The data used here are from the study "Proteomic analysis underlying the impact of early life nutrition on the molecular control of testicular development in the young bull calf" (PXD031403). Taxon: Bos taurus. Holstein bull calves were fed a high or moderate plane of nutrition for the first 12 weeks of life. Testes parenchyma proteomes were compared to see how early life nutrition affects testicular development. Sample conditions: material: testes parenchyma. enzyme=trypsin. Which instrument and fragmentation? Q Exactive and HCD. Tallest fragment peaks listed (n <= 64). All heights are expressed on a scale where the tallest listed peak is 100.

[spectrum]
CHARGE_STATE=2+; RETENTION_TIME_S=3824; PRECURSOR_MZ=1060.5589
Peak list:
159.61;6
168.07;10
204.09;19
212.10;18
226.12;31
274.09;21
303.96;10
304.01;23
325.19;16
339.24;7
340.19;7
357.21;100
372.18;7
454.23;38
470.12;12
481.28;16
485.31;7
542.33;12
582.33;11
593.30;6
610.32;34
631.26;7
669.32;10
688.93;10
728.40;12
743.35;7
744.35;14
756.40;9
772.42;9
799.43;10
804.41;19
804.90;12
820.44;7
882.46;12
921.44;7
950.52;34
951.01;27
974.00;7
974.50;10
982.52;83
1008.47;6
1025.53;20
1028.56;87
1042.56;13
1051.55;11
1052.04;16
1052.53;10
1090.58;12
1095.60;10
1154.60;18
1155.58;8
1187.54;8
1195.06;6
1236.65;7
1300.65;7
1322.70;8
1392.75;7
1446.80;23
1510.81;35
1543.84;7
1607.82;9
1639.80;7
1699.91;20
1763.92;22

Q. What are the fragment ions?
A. 357.21 y3 +PQI, 485.31 y4 +K, 542.33 y5 +G, 728.40 y7 +GE, 799.43 y8 +A, 1025.53 y10 +PE, 1300.65 y12 +KM[Oxidation], 1510.81 y14 +PI, 982.52 y18(2+), 481.28 b5, 610.32 b6 +E, 1095.60 b10, 1763.92 b17, 882.46 b17(2+), 340.19 y3-NH3, 1446.80 y14-CH4SO, 950.52 y18-CH4SO(2+), 974.00 y18-NH3(2+), 593.30 b6-NH3, 1699.91 b17-CH4SO, 582.33 a6, 1028.56 precursor-CH4SO(2+), 1051.55 precursor-H2O(2+), 1052.04 precursor-NH3(2+), 325.19 PNL internal, 339.24 PIK internal, 454.23 PNLE internal

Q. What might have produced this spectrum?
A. {"GVPNLEPIKM[Oxidation]PEAGEGKPQI": "near certain"}

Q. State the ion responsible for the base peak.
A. The peak at m/z 357.21 comes from y3, that is, the last 3 residues (PQI), charge 1+.